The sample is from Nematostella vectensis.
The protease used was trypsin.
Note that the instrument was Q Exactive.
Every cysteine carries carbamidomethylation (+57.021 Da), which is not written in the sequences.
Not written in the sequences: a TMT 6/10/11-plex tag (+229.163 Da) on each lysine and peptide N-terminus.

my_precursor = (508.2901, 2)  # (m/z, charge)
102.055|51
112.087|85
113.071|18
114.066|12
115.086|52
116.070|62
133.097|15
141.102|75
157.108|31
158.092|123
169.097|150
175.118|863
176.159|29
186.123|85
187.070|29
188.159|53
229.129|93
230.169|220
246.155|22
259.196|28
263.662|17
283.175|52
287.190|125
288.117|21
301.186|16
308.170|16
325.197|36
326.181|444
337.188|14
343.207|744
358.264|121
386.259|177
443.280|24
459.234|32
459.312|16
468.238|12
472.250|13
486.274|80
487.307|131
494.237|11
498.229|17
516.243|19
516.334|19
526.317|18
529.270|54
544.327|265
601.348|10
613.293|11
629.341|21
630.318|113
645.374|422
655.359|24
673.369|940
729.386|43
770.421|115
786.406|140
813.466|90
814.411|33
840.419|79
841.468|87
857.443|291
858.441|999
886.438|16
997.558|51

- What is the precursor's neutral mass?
  Mass (neutral) 1014.566 Da, computed as (m/z − 1.00728) × 2.

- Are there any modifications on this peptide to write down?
  None to report.

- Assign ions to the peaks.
  * 175.12 = y1
* 246.16 = y2
* 343.21 = y3
* 472.25 = y4
* 529.27 = y5
* 630.32 = y6
* 729.39 = y7
* 287.19 = b1
* 386.26 = b2
* 487.31 = b3
* 544.33 = b4
* 673.37 = b5
* 770.42 = b6
* 157.11 = y1-H2O
* 158.09 = y1-NH3
* 229.13 = y2-NH3
* 325.20 = y3-H2O
* 326.18 = y3-NH3
* 613.29 = y6-NH3
* 526.32 = b4-H2O
* 655.36 = b5-H2O
* 259.20 = a1
* 358.26 = a2
* 459.31 = a3
* 516.33 = a4
* 645.37 = a5
* 141.10 = internal PA-CO
* 169.10 = internal PA
* 187.07 = internal GE
* 288.12 = internal TGE
* 102.06 = imm E
* 112.09 = imm R-NH3
* 230.17 = whole tag

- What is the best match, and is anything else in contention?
  GVTGEPAR 99%

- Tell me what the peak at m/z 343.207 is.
  m/z: 343.207 | Ion: y3 | Description: the last 3 residues (PAR), charge 1+

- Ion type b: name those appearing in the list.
  b1, b2, b3, b4, b5 and b6.

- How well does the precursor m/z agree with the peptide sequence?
  That is an error of -0.4 ppm, since the calculated m/z is 508.2903.

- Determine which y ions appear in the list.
  y1, y2, y3, y4, y5, y6 and y7.